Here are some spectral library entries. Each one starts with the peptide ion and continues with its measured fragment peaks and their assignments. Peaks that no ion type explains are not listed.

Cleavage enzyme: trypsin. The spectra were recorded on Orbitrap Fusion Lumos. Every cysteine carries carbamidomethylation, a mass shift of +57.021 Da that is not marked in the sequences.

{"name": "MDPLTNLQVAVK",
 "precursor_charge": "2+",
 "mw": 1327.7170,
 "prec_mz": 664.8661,
 "peak_list": [[129.102, 266, "y1-H2O"], [130.086, 143, "y1-NH3"], [147.113, 333, "y1"], [219.080, 127, "a2"], [246.182, 107, "y2"], [247.075, 159, "b2"], [294.182, 54, "int. PLT-H2O"], [312.193, 102, "int. PLT"], [317.219, 137, "y3"], [326.172, 85, "int. DPL"], [344.127, 87, "b3"], [416.287, 104, "y4"], [532.827, 245, "y10-H2O^2"], [541.833, 476, "y10^2"], [544.346, 109, "y5"], [657.429, 120, "y6"], [667.378, 71, "int. PLTNLQ"], [771.464, 271, "y7"], [872.520, 999, "y8"], [985.603, 340, "y9"], [1082.655, 255, "y10"]]}
Reliability: 99%

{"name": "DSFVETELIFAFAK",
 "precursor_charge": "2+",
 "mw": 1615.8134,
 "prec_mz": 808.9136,
 "peak_list": [[147.113, 228, "y1"], [175.072, 90, "a2"], [185.056, 88, "b2-H2O"], [199.180, 121, "int. LI-CO"], [200.139, 67, "y2-H2O"], [201.123, 156, "y2-NH3"], [203.066, 181, "b2"], [213.087, 79, "int. ET-H2O"], [215.140, 63, "int. EL-CO"], [218.150, 249, "y2"], [219.113, 96, "int. FA"], [219.149, 235, "int. FV-CO"], [227.176, 68, "int. LI"], [229.118, 200, "int. VE"], [231.098, 124, "int. ET"], [235.107, 118, "int. SF"], [243.133, 66, "int. EL"], [247.143, 94, "int. FV"], [332.124, 999, "b3-H2O"], [332.194, 77, "int. IFA"], [342.132, 76, "int. ETE-H2O"], [344.184, 140, "int. TEL"], [350.135, 431, "b3"], [360.141, 75, "int. ETE"], [365.218, 389, "y3"], [366.181, 107, "int. FAF"], [374.243, 76, "int. LIF"], [431.190, 63, "b4-H2O"], [436.256, 307, "y4"], [449.204, 129, "b4"], [473.225, 118, "int. ETEL"], [583.324, 455, "y5"], [661.286, 67, "b6-H2O"], [696.405, 209, "y6"], [938.537, 112, "y8"], [1039.581, 366, "y9"], [1150.617, 115, "y10-H2O"], [1151.602, 85, "y10-NH3"], [1168.623, 429, "y10"], [1267.695, 127, "y11"], [1268.702, 174, "y11 iso1"]]}
Reliability: 99%